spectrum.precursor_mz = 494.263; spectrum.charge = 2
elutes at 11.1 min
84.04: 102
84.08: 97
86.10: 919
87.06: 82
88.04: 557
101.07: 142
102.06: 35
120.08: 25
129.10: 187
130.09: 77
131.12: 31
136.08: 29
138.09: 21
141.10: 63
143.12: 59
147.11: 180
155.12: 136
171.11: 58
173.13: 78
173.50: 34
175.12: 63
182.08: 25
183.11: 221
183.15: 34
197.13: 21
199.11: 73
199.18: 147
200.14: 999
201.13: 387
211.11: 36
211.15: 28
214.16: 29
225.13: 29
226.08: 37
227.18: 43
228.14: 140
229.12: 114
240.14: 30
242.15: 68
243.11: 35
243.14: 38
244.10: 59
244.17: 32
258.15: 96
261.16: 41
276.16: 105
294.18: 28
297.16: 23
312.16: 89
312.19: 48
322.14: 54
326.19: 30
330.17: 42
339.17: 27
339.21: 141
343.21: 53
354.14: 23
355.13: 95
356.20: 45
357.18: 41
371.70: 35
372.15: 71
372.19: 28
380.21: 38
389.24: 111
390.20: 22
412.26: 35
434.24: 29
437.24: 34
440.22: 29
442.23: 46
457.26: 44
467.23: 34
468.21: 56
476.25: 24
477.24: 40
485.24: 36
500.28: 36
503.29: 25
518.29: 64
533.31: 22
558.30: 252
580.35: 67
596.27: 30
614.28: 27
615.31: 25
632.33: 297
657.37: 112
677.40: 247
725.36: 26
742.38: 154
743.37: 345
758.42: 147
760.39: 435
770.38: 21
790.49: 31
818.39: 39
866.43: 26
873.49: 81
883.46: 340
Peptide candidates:
#1 NLQNELEK, probability 90%
PTMs: none
Share of listed intensity explained: 52%
Neutral mass: 986.511 Da
Explained peaks: 84.04 [E-H2O immonium], 84.08 [K-NH3 immonium], 86.10 [L/I immonium], 87.06 [a1], 101.07 [Q immonium], 102.06 [E immonium], 129.10 [y1-H2O], 130.09 [y1-NH3], 147.11 [y1], 200.14 [a2], 211.11 [b2-NH3], 214.16 [internal LQ-CO], 225.13 [internal EL-H2O], 226.08 [internal NE-H2O], 228.14 [b2], 242.15 [internal LQ], 243.11 [internal QN], 243.14 [internal EL], 244.10 [internal NE], 258.15 [y2-H2O], 276.16 [y2], 339.17 [b3-NH3], 354.14 [internal QNE-H2O], 356.20 [b3], 357.18 [internal NEL], 371.70 [y6-H2O^2], 372.15 [internal QNE], 372.19 [y6-NH3^2], 389.24 [y3], 437.24 [y7^2], 485.24 [internal LQNE], 500.28 [y4-H2O], 518.29 [y4], 615.31 [y5-NH3], 632.33 [y5], 742.38 [y6-H2O], 743.37 [y6-NH3], 760.39 [y6]

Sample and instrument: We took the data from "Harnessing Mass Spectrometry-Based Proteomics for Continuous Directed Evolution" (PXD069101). In terms of species, the sample is from Saccharomyces cerevisiae. Sample conditions: method: nano C18 LC, Orbitrap Fusion DDA, label-free. Proteolysis: trypsin. Method used for fragmentation: HCD.